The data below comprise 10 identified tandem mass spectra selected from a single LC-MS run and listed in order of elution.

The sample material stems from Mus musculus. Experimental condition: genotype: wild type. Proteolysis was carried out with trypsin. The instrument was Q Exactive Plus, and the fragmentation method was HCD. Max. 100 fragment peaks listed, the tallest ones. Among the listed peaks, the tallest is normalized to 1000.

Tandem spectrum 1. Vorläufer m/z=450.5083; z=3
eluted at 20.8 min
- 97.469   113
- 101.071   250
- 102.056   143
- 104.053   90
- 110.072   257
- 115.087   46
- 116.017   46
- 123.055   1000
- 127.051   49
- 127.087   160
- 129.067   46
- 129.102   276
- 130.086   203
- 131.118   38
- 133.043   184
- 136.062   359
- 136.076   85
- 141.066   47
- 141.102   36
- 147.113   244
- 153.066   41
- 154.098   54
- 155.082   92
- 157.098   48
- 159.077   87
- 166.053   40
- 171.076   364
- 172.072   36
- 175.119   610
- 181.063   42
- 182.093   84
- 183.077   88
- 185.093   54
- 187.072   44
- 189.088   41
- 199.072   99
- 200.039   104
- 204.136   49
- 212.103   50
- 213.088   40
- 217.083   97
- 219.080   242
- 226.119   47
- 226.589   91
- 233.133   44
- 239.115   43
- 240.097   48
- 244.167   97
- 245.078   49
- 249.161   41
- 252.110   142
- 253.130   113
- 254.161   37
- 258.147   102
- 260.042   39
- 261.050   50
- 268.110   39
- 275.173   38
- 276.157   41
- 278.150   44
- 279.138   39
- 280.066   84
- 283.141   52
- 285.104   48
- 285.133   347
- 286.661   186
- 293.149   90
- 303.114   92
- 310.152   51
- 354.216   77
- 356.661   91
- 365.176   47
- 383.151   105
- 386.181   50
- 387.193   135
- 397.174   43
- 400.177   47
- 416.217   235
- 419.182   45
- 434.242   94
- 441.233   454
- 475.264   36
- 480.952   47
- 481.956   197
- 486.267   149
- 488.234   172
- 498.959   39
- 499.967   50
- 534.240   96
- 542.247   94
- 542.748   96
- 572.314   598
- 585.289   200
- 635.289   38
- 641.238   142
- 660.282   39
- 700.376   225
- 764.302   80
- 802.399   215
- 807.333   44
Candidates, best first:
1. HNMC[Carbamidomethyl]GDTEEEK (prob. 0.90)
Mods: carbamidomethylation on C4 | Theoretical neutral mass: 1348.5024 Da | Precursor error: +0.5 ppm | Bonds covered: 7 of 10
Peak annotations: y1-18 129.102, imm. H 110.072, y1 147.113, y1-17 130.086, imm. C(cam) 133.043, imm. E 102.056, b2 252.110, y3-18 387.193, b3 383.151, y2-18 258.147, y4 534.240, imm. M 104.053, y7 807.333, y2 276.157, y5 635.289

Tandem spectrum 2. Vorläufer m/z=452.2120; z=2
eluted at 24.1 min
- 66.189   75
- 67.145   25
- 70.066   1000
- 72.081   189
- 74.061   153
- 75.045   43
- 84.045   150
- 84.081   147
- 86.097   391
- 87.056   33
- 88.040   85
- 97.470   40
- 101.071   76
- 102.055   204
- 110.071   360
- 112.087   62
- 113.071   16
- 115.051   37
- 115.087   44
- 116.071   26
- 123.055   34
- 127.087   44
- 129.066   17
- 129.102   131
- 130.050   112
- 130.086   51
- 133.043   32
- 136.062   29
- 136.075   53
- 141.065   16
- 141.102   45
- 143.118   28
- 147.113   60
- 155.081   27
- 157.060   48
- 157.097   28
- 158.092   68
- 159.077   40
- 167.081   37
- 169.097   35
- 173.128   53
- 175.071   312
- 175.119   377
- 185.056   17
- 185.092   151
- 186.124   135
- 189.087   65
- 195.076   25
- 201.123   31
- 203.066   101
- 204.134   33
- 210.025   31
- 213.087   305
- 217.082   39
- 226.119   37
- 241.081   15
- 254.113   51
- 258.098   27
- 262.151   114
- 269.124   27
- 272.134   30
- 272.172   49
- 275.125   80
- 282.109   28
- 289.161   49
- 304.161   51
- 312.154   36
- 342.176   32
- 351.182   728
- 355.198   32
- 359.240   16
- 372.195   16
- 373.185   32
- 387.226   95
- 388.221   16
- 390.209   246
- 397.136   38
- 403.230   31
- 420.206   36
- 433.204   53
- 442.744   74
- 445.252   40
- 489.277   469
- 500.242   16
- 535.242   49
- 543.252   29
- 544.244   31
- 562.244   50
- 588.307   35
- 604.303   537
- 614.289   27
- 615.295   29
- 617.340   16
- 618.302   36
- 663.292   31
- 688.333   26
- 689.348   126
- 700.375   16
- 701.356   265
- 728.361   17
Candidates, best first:
1. DSPDVTNR (prob. 0.99)
Mods: none | Theoretical neutral mass: 902.4094 Da | Precursor error: +0.1 ppm | Bonds covered: 6 of 7
Peak annotations: imm. P 70.066, y6^2 351.182, y5 604.303, y4 489.277, y1 175.119, a2 175.071, int PD 213.087, y6 701.356, y3 390.209, imm. V 72.081, imm. T 74.061, int SP 185.092, b2 203.066, a1 88.040, y1-17 158.092, imm. R-17 112.087, int VT-28 173.128, y2 289.161, b4-18 397.136, int SP-18 167.081, int PDV 312.154, imm. N 87.056, y3-17 373.185, y6-18^2 342.176, int VT 201.123, y2-17 272.134, b3-18 282.109, int SP-28 157.097, b2-18 185.056, y3-18 372.195

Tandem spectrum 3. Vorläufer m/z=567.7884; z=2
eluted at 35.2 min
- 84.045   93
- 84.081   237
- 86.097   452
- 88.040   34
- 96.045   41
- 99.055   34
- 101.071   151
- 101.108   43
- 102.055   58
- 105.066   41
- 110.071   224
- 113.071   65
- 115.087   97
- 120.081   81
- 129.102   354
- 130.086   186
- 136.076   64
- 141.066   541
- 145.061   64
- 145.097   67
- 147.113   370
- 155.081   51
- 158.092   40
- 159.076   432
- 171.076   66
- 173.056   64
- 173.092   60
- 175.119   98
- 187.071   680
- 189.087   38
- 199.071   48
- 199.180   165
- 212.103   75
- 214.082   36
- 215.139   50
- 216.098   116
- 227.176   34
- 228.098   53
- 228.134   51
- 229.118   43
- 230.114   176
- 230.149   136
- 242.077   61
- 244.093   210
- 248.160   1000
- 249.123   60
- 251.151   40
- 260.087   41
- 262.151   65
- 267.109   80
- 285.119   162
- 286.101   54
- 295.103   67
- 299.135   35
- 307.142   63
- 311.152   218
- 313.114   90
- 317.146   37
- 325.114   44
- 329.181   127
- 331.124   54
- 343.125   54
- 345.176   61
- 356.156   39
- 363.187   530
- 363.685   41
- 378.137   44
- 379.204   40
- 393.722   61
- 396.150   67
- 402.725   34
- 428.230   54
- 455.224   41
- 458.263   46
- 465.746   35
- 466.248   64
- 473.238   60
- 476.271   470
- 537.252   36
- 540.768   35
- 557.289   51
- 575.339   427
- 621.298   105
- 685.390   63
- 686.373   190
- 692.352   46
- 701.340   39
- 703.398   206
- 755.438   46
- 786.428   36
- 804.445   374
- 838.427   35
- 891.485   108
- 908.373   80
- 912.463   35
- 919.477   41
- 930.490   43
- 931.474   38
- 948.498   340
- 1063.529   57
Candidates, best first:
1. ADGSTQVIDTK (prob. 0.99)
Mods: none | Theoretical neutral mass: 1133.5564 Da | Precursor error: +5.1 ppm | Bonds covered: 10 of 10
Peak annotations: y2 248.160, b2 187.071, y3 363.187, y4 476.271, imm. L/I 86.097, a2 159.076, y5 575.339, y7 804.445, y1 147.113, y1-18 129.102, y9 948.498, imm. K-17 84.081, b3 244.093, y6 703.398, y6-17 686.373, y1-17 130.086, int TQ 230.114, imm. Q 101.071, y2-18 230.149, int TQV 329.181, a3 216.098, y8 891.485, imm. Q-17 84.045, b4-18 313.114, int TQ-18 212.103, int ST-18 171.076, int DG 173.056, int GS 145.061, y6-18 685.390, y7-18^2 393.722, int DGS-18 242.077, y3-18 345.176, y10 1063.529, b4 331.124, int QV 228.134, y4-18 458.263, y9-18 930.490, imm. K 101.108, int ID 229.118, int DGS 260.087, y9-17 931.474, int ST 189.087, int STQ 317.146, y7-18 786.428, int STQ-18 299.135, y9-18^2 465.746, imm. D 88.040, y7^2 402.725

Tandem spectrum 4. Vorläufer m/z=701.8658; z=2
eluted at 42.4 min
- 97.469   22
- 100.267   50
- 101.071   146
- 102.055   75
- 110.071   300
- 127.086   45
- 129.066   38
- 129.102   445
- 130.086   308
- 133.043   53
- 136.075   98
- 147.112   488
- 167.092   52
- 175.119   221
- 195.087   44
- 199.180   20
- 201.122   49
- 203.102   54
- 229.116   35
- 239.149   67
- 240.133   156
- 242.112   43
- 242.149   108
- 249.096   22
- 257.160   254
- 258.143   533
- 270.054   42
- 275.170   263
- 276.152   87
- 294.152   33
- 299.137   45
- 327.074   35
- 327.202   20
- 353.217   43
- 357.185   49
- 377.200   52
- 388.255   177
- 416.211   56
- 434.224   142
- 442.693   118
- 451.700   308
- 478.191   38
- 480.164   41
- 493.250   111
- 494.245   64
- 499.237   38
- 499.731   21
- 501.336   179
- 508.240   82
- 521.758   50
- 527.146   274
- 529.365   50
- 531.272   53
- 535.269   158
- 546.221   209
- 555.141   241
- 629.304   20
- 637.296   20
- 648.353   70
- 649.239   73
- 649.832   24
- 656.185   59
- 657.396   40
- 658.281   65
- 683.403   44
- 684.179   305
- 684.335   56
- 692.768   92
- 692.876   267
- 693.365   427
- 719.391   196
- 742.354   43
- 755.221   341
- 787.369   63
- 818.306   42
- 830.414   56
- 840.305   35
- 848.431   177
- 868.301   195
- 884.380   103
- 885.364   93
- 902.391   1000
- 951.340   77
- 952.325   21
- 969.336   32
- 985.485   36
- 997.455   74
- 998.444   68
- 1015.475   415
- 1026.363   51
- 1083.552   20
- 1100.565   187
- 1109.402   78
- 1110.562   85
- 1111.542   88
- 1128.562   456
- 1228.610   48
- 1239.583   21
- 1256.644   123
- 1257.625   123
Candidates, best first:
1. QRENTASDILQK (prob. 0.99)
Mods: none | Theoretical neutral mass: 1401.7212 Da | Precursor error: -3.0 ppm | Bonds covered: 6 of 11
Peak annotations: b8 902.391, y2-17 258.143, y1 147.112, b10 1128.562, y1-18 129.102, b9 1015.475, b8^2 451.700, y1-17 130.086, y2 275.170, y2-18 257.160, y10-18 1100.565, y4 501.336, y3 388.255, a1 101.071, b8-18^2 442.693, int LQ 242.149, b8-18 884.380, b8-17 885.364, b10-17 1111.542, b10-18 1110.562, b9^2 508.240, imm. E 102.055, b9-17 998.444, b7 787.369, int DI-28 201.122, b9-18^2 499.237, int DI 229.116, b9-17^2 499.731, b11-17 1239.583, b5 629.304

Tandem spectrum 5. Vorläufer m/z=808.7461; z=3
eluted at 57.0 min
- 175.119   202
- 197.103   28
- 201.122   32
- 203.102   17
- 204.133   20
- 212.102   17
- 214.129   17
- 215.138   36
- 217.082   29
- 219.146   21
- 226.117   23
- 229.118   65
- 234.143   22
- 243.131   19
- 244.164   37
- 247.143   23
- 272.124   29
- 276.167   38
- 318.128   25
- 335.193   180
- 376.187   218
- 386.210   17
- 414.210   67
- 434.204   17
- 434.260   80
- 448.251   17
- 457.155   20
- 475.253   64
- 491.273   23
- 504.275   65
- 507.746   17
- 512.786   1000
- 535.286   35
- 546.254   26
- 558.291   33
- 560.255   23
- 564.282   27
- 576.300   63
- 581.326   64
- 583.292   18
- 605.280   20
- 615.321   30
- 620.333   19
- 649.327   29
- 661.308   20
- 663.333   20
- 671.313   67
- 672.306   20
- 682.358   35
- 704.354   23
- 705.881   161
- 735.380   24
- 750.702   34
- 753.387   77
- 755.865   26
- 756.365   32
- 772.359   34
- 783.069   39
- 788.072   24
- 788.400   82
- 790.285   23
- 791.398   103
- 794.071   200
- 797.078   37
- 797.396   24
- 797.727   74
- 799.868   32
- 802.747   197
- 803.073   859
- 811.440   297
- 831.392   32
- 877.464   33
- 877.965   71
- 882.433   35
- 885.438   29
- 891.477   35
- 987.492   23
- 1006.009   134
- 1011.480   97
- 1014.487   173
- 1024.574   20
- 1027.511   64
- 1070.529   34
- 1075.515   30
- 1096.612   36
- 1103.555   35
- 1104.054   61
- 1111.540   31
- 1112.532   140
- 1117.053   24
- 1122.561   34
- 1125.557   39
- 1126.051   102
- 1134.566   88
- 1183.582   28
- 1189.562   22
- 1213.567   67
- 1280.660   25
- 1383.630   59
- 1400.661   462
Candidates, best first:
1. RQEGAETLELSADGRPVTTHTR (prob. 0.99)
Mods: none | Theoretical neutral mass: 2423.2153 Da | Precursor error: +0.5 ppm | Bonds covered: 13 of 21
Peak annotations: y9^2 512.786, precursor-17^3 803.073, b13 1400.661, y7 811.440, y1 175.119, precursor-18^3 802.747, b9 1014.487, y13^2 705.881, y19^2 1006.009, y21-17^2 1126.051, y21^2 1134.566, b3 414.210, b6 671.313, y9-17^2 504.275, b13-17 1383.630, b21^2 1125.557, y2 276.167, int TL 215.138, b7 772.359, y20^2 1070.529, y10-17 1122.561, y16^2 877.464, int LS 201.122, y5 615.321, b8 885.438, y12^2 649.327, b10^2 564.282, b21-17^2 1117.053, y9 1024.574, b9^2 507.746, int TT 203.102, a3 386.210, int GR 214.129

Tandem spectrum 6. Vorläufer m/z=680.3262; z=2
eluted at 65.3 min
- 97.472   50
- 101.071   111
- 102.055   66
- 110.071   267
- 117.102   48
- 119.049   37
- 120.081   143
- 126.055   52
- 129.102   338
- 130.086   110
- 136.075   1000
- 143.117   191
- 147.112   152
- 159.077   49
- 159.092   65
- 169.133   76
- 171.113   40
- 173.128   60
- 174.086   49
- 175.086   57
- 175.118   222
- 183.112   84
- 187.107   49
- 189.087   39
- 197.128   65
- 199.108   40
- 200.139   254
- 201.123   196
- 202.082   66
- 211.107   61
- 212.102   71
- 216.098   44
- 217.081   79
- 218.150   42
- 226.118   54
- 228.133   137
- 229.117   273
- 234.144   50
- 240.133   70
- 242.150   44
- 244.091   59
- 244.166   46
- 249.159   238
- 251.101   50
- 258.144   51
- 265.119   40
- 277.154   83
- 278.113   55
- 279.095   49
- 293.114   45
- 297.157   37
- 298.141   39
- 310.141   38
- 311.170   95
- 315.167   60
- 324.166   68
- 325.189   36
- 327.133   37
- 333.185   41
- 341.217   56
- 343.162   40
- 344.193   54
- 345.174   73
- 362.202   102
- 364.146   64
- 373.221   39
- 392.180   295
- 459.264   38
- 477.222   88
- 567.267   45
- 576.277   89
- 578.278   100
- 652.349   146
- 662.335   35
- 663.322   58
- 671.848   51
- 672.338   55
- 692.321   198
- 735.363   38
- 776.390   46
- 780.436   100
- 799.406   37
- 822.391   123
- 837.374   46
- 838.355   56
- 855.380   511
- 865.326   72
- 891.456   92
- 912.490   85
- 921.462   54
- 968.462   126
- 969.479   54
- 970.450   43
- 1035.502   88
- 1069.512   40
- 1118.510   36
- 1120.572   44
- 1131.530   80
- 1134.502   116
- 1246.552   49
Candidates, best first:
1. IDYIYNTDQSK (prob. 0.99)
Mods: none | Theoretical neutral mass: 1358.6354 Da | Precursor error: +1.8 ppm | Bonds covered: 9 of 10
Peak annotations: imm. Y 136.075, y7 855.380, y1-18 129.102, b3 392.180, b2 229.117, y6 692.321, a2 201.123, y1 147.112, y8 968.462, imm. Q 101.071, y1-17 130.086, y3 362.202, y5 578.278, y9 1131.530, y3-17 345.174, b2-18 211.107, y7-17 838.355, y3-18 344.193, y2 234.144, y10 1246.552, y7-18 837.374
Likely interfering peptide: GAPVNVSSSDLTGR (2+, m/z 680.35): y1 175.118, b3 226.118, y3 333.185, y7 735.363, y8 822.391, y9 921.462, y10 1035.502

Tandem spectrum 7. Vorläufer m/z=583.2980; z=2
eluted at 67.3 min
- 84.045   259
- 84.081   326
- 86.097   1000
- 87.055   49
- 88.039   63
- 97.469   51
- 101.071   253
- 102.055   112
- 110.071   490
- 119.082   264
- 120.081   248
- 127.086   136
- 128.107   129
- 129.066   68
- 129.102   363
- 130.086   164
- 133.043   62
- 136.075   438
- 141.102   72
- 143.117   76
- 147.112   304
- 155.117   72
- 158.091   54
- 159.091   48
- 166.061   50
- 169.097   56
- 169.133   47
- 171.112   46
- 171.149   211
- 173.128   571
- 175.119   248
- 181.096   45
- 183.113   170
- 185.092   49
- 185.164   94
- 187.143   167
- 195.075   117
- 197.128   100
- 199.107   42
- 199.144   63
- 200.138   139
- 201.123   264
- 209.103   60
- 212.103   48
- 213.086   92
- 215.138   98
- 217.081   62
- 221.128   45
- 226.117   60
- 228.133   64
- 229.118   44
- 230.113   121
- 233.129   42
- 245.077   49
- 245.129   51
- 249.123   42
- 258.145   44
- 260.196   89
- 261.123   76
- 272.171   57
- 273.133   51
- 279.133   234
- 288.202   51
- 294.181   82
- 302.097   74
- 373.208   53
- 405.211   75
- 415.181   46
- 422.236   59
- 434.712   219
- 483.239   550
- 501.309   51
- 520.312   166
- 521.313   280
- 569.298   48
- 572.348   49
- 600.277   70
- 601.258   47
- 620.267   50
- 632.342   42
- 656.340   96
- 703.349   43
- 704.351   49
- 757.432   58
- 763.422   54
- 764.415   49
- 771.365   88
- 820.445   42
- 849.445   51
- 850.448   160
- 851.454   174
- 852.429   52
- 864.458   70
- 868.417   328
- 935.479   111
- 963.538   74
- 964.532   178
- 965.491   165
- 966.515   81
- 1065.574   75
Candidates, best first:
1. TVPPDFYQAK (prob. 0.99)
Mods: none | Theoretical neutral mass: 1164.5815 Da | Precursor error: -0.1 ppm | Bonds covered: 5 of 9
Peak annotations: a2 173.128, y8^2 483.239, imm. Y 136.075, y1-18 129.102, y7 868.417, imm. K-17 84.081, y1 147.112, b2 201.123, imm. Q-17 84.045, imm. Q 101.071, imm. F 120.081, y7^2 434.712, b2-18 183.113, y1-17 130.086, y2-18 200.138, y5 656.340, y6 771.365, int VPP 294.181, imm. D 88.039, int PPDFY 620.267

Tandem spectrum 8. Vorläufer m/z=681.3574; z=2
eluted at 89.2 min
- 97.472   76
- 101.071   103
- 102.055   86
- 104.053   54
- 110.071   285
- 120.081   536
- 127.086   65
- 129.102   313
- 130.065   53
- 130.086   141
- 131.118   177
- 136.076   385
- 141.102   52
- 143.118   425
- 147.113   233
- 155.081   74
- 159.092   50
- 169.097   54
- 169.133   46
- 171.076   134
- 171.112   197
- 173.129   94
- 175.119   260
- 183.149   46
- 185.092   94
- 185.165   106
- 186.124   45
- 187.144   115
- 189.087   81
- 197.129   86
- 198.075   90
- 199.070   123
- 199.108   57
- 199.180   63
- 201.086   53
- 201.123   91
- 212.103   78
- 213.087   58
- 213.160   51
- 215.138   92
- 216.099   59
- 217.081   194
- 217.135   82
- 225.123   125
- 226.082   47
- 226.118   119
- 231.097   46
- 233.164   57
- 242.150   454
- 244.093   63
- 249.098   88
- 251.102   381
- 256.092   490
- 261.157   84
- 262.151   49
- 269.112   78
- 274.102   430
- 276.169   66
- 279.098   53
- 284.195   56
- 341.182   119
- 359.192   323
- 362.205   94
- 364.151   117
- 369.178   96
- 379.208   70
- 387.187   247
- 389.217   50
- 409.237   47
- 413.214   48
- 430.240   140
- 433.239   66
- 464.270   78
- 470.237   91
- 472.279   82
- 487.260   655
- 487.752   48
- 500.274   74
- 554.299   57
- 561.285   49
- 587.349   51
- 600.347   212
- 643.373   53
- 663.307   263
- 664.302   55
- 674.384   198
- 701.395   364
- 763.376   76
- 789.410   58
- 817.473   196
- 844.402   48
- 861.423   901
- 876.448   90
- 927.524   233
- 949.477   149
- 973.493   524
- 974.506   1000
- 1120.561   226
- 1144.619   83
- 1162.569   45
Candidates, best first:
1. LQFPSDSPTLTR (prob. 0.99)
Mods: none | Theoretical neutral mass: 1360.6987 Da | Precursor error: +1.2 ppm | Bonds covered: 8 of 11
Peak annotations: imm. F 120.081, y9 973.493, b2 242.150, y1 175.119, y10 1120.561, y6 674.384, b2-17 225.123, imm. Q 101.071, y8 876.448, y2 276.169, y7 789.410, y5 587.349, b3 389.217

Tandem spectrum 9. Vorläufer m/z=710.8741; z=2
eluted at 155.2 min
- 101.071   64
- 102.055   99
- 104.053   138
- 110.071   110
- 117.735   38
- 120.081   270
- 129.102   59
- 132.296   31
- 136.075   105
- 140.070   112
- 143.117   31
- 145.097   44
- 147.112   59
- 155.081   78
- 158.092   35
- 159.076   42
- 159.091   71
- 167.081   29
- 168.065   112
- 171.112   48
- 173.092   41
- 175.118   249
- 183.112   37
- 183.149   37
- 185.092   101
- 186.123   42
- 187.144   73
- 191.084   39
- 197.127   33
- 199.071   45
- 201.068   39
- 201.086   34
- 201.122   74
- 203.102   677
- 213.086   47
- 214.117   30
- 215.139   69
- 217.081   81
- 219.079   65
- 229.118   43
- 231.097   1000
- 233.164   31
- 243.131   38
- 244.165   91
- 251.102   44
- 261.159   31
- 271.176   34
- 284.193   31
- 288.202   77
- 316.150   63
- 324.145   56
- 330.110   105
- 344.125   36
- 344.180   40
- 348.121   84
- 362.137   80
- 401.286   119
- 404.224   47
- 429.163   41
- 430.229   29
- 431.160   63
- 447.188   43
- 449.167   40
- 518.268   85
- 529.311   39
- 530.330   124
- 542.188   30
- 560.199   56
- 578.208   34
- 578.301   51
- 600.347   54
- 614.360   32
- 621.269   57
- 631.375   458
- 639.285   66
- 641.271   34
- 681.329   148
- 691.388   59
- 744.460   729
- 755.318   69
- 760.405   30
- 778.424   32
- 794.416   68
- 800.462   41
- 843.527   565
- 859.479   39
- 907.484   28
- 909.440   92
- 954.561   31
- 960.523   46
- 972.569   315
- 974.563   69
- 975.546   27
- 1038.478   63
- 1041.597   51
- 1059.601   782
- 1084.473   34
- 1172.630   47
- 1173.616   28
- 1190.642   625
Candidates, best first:
1. TEMSEVLTEILR (prob. 0.99)
Mods: none | Theoretical neutral mass: 1419.7279 Da | Precursor error: +4.0 ppm | Bonds covered: 10 of 11
Peak annotations: b2 231.097, y9 1059.601, y6 744.460, a2 203.102, y10 1190.642, y7 843.527, y5 631.375, y8 972.569, y1 175.118, imm. M 104.053, y4 530.330, y3 401.286, int EMS-18 330.110, imm. E 102.055, int EMS 348.121, int SE 217.081, b3 362.137, y2 288.202, int EV-28 201.122, int LT-28 187.144, int LT 215.139, int MS 219.079, b4-18 431.160, int SEV 316.150, b5-18 560.199, y9-18 1041.597, b2-18 213.086, y10-18 1172.630, int SE-18 199.071, int MSEV 447.188, int EV 229.118, b4 449.167, int LTE 344.180, int MS-18 201.068, int MS-28 191.084, int EI 243.131, b3-18 344.125, y1-17 158.092, y2-17 271.176, b5 578.208, int LT-18 197.127, y8-18 954.561, y10-17 1173.616

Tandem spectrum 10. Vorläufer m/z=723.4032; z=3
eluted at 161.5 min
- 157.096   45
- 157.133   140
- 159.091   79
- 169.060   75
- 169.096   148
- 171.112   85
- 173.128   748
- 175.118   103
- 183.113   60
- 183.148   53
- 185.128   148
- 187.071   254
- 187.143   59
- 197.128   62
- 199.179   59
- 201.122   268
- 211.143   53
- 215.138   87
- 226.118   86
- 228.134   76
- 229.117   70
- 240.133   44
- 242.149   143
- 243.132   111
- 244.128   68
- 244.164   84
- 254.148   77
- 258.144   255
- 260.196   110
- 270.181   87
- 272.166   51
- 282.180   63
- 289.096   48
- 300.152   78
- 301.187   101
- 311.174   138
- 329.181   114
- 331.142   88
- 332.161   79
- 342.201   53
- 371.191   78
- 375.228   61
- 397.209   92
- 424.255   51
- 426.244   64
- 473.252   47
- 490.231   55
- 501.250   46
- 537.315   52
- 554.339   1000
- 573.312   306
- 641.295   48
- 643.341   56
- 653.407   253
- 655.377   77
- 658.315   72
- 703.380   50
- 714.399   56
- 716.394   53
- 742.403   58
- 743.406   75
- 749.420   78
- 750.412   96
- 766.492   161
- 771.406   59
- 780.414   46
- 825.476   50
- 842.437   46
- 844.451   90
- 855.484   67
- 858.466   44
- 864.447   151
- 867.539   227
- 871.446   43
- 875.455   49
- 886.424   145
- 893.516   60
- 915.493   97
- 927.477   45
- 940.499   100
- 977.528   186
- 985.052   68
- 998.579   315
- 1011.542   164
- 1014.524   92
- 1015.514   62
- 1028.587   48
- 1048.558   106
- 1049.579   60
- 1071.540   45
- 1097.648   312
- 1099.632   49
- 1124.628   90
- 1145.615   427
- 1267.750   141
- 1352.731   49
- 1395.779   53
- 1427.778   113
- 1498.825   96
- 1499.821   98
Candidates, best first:
1. SIGALEVAC[Carbamidomethyl]GIVMTLVPGRPK (prob. 0.99)
Mods: carbamidomethylation on C9 | Theoretical neutral mass: 2167.1857 Da | Precursor error: +0.9 ppm | Bonds covered: 14 of 20
Peak annotations: y5 554.339, a2 173.128, y9 998.579, y10 1097.648, b2 201.122, b3 258.144, y6 653.407, y8 867.539, b20^2 1011.542, y7 766.492, int AL 185.128, int IGA 242.149, y12 1267.750, int AL-28 157.133, b4-18 311.174, b4 329.181, y13 1427.778, int LE 243.132, a4 301.187, y14 13C 1499.821, y14 1498.825, int VAC[Carbamidomethyl] 331.142, int TL 215.138, int GIV 270.181, int IG 171.112, y2 244.164, int VMT 332.161, int EVA 300.152, int GALE 371.191, int VPG 254.148, int EV 229.117, int VP 197.128, b2-18 183.113, int TL-28 187.143, y13^2 714.399, int LEV 342.201, y5-17 537.315, b5-18 424.255, int AC[Carbamidomethyl]G 289.096, b11 1071.540, b3-18 240.133